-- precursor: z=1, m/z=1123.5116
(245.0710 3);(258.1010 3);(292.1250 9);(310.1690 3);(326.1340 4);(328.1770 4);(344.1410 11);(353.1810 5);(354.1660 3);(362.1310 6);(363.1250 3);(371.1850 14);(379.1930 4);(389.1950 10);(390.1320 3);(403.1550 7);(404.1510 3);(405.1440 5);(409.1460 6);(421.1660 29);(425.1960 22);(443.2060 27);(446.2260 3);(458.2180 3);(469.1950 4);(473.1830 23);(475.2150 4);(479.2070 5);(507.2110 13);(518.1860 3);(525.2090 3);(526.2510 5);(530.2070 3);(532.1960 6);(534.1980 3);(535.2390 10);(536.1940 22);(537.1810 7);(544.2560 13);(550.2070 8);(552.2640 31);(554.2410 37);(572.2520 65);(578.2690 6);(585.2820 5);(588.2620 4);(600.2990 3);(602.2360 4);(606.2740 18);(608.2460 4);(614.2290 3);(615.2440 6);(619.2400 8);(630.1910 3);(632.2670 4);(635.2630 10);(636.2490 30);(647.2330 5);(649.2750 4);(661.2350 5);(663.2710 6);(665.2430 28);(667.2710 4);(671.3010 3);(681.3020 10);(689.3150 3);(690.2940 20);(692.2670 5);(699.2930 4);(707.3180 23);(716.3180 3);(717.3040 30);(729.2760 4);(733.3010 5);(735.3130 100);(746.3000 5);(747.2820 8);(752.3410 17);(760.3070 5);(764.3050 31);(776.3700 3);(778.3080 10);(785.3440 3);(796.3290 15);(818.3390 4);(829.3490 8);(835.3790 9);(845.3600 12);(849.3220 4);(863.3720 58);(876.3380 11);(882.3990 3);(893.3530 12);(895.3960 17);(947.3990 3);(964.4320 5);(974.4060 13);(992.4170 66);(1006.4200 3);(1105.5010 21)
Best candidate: EVVDEYQEL (prob. 0.99)
Chemical formula: C49H74N10O20
Calculated monoisotopic mass: 1122.5081 Da
Error: -3.3 ppm
Intensity explained: 61%
Bond coverage: 7 of 8
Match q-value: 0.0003
Stretches of unproven order: E1-V2
Fragment matches: int DE = 245.07; int YQ = 292.13; int VDE-18 = 326.13; int VDE = 344.14; y3-18 = 371.19; y3 = 389.20; int EYQ-18 = 403.16; int EYQ-18 13C = 404.15; int EYQ = 421.17; b4-18 = 425.20; b4 = 443.21; int VDEY = 507.21; y4-17 = 535.24; int DEYQ = 536.19; a5 = 544.26; int EYQE = 550.21; y4 = 552.26; b5-18 = 554.24; b5 = 572.25; y5 = 681.30; a6 = 707.32; b6-18 = 717.30; b6 = 735.31; y6 = 796.33; a7 = 835.38; b7-18 = 845.36; b7 = 863.37; y7 = 895.40; b8-18 = 974.41; b8 = 992.42; precursor-18 = 1105.50

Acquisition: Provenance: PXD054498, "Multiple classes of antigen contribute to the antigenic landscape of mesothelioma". Sampled organism(s): Homo sapiens. Recorded for this sample: material: pleural effusion cells; clinical group: epithelioid malignant pleural mesothelioma; extract: HLA class I peptides (W6/32 immunoprecipitation). Protease digestion: not performed. What were the spectra measured on? Bruker Daltonics timsTOF series.